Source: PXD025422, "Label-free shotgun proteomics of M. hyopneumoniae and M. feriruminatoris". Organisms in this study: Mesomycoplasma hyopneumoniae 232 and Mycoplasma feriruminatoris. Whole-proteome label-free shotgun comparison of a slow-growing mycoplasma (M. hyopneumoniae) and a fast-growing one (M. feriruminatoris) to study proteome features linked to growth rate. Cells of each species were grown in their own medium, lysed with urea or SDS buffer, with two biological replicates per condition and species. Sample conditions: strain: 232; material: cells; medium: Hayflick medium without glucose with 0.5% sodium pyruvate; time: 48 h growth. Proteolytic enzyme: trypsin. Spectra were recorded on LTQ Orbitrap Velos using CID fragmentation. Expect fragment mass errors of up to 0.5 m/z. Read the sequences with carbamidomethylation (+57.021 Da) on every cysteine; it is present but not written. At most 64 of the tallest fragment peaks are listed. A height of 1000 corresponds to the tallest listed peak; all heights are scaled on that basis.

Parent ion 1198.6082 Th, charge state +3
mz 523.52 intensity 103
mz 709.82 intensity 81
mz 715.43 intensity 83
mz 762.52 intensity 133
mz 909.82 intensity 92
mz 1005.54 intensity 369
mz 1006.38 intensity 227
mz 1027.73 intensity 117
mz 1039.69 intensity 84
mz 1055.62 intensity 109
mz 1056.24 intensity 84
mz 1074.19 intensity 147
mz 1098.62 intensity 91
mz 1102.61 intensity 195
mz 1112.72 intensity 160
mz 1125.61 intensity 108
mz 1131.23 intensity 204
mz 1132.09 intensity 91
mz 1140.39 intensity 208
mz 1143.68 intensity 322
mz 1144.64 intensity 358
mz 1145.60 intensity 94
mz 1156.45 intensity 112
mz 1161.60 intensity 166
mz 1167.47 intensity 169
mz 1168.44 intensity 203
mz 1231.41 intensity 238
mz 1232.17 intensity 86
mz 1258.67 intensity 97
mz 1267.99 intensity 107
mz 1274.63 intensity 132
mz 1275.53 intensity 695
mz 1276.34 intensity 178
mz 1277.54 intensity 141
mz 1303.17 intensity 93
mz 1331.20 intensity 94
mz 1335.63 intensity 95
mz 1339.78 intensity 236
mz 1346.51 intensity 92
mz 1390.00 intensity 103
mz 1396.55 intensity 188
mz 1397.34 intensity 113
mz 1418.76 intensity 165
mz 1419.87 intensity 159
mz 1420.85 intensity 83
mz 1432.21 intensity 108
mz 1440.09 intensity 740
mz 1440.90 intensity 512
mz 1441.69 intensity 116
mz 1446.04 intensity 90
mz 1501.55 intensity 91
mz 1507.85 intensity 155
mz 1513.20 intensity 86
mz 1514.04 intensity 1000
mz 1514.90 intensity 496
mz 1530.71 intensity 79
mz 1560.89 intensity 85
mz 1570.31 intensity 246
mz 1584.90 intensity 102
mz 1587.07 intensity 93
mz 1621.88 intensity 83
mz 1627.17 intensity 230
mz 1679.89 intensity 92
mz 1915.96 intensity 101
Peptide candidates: {"IGGINLFSNQAQAGNVSLEN[Deamidated]FGSMPHFLIQNFK": "65%", "IGGINLFSNQAQAGN[Deamidated]VSLENFGSMPHFLIQNFK": "5%"}
Assignments (best match): y27(2+) (1514.04); y26(2+) (1440.09); y23(2+) (1275.53); y17(2+) (1005.54); y9 (1143.68); y28(2+) (1570.31); y24(2+) (1339.78); y29(2+) (1627.17); y20(2+) (1140.39); y25(2+) (1396.55); y12 (1418.76); y12 isotope (1419.87); y6 (762.52); y10 (1274.63); y9-H2O (1125.61); b16 or b30-H2O(2+) (1584.90); b11-NH3 (1098.62); b7 (715.43); y12(2+) (709.82)